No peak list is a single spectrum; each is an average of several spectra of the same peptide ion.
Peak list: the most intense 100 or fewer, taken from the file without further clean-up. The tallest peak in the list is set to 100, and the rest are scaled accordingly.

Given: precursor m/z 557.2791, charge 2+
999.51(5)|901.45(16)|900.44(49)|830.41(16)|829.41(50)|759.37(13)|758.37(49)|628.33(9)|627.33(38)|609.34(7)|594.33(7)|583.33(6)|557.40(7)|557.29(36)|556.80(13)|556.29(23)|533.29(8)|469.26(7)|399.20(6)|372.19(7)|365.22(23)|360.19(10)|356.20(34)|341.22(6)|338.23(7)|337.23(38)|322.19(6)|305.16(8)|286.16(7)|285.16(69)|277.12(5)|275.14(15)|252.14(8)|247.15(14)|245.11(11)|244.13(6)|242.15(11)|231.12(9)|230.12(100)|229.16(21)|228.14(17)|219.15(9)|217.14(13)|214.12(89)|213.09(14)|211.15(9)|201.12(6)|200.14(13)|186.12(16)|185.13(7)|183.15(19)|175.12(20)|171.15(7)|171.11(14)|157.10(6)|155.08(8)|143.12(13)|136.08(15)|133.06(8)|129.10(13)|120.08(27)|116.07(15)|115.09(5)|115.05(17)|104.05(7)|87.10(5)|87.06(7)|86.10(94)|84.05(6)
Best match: (carb)-AVAAMASFFR (99%)
Modified residues: carbamylation on the N-terminus | Intensity explained: 50% | Species: Escherichia coli | Order not fixed by the main ion series: A6-S7
Interpreted peaks:
m/z 87.06: a1+
m/z 104.05: immonium M
m/z 115.05: b1+
m/z 120.08: immonium F
m/z 143.12: int VA-CO
m/z 171.11: int VA
m/z 175.12: y1+
m/z 186.12: a2+
m/z 214.12: b2+
m/z 242.15: int VAA
m/z 285.16: b3+
m/z 286.16: b3+ isotope
m/z 305.16: y2-NH3+
m/z 322.19: y2+
m/z 356.20: b4+
m/z 469.26: y3+
m/z 557.29: p++
m/z 627.33: y5+
m/z 628.33: y5+ isotope
m/z 758.37: y6+
m/z 759.37: y6+ isotope
m/z 829.41: y7+
m/z 830.41: y7+ isotope
m/z 900.44: y8+
m/z 901.45: y8+ isotope
m/z 999.51: y9+

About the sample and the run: The sample was taken from Escherichia coli. How were the ions fragmented? By HCD.